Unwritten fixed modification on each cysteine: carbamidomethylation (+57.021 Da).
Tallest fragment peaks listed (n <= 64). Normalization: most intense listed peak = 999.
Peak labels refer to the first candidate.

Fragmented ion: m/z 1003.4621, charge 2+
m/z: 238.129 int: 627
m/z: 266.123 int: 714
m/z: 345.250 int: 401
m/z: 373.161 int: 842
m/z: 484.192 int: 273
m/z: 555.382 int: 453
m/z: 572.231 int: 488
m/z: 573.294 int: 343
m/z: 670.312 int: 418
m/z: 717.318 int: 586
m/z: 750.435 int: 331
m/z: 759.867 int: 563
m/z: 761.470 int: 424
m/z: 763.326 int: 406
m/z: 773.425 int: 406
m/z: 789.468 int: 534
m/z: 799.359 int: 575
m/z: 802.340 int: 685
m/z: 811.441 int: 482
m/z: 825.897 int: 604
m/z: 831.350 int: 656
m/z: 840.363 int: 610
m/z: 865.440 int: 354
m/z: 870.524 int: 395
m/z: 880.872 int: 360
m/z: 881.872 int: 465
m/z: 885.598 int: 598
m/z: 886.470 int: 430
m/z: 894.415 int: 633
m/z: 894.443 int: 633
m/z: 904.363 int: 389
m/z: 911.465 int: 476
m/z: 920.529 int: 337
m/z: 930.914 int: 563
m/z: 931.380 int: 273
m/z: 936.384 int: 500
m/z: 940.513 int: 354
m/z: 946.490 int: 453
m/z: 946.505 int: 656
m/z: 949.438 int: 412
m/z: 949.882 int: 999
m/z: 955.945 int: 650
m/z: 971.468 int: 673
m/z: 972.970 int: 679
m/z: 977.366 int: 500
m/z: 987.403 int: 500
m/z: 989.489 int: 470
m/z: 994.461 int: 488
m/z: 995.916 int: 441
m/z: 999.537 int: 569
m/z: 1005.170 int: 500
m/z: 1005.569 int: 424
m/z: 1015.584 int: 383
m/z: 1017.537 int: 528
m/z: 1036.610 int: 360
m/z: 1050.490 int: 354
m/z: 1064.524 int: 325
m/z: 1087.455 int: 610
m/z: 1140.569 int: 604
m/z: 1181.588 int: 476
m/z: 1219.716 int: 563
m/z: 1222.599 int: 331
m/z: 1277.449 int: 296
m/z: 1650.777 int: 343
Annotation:
m/z 345.250: y3
m/z 484.192: b4
m/z 555.382: y5
m/z 825.897: y15++
m/z 831.350: b15++
m/z 880.872: b16++
m/z 894.415: y16++
m/z 931.380: b8
m/z 946.505: y9
m/z 994.461: p-H2O++
m/z 1277.449: b11
m/z 1650.777: y15
Best candidate: AM(+15.99)HQSQTMEGCSSPIVVK
Assignment confidence: 98%
Molecular formula: C81H136N24O29S3 | Share of listed intensity explained: 17% | Cleavages seen: 9 of 17 | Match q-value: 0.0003 | Neutral mass: 2004.910 Da | Residues whose order the peaks leave open: A1-M2, S5-M8, G10-C11, P14-I15, V17-K18

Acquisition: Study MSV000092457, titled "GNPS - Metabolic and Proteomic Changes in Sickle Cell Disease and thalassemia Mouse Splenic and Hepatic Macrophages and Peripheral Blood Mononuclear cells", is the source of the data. Source organism: Mus musculus. Recorded for this sample: material: spleen macrophages; health: beta-thalassemia; genotype: Hbbth3/+ (heterozygous beta1/beta2 globin deletion). The protein sample was treated with trypsin for digestion. Acquired on timsTOF Pro 2.